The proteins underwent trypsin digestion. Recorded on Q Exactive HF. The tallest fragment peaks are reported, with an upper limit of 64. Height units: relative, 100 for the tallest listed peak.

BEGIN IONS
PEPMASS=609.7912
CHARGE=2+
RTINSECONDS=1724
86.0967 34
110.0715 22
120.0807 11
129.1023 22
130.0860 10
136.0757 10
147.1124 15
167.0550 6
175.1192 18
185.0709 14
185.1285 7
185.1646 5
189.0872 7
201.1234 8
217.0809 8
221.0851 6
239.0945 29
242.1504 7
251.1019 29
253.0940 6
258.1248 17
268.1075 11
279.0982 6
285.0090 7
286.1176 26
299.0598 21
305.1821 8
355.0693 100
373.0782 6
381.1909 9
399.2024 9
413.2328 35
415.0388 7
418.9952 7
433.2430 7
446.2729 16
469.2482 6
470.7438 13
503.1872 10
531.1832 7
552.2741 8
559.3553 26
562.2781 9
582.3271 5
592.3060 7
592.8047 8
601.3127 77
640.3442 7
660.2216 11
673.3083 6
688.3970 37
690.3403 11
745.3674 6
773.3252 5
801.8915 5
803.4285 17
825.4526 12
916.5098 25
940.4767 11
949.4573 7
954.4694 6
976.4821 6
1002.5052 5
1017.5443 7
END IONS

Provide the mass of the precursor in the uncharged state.
1217.568 Da [(m/z − 1.00728) × 2].

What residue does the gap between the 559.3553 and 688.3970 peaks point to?
Subtraction gives 129.0417, which matches the residue mass of glutamate (E) (129.0426).

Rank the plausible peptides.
{"DYDHEITGLR": "firm, 99%"}

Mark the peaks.
175.1192 = y1, 446.2729 = y4, 559.3553 = y5, 688.3970 = y6, 825.4526 = y7, 413.2328 = y7++, 940.4767 = y8, 470.7438 = y8++, 552.2741 = y9++, 279.0982 = b2, 531.1832 = b4, 660.2216 = b5, 773.3252 = b6, 251.1019 = a2, 503.1872 = a4, 86.0967 = imm L/I, 110.0715 = imm H, 136.0757 = imm Y

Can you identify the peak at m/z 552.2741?
For m/z 552.2741, the assignment is y9++: the last 9 residues (YDHEITGLR), charge 2+.

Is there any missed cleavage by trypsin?
No missed sites.

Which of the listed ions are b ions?
b2, b4, b5 and b6.

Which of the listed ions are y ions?
y1, y4, y5, y6, y7, y8 and y9.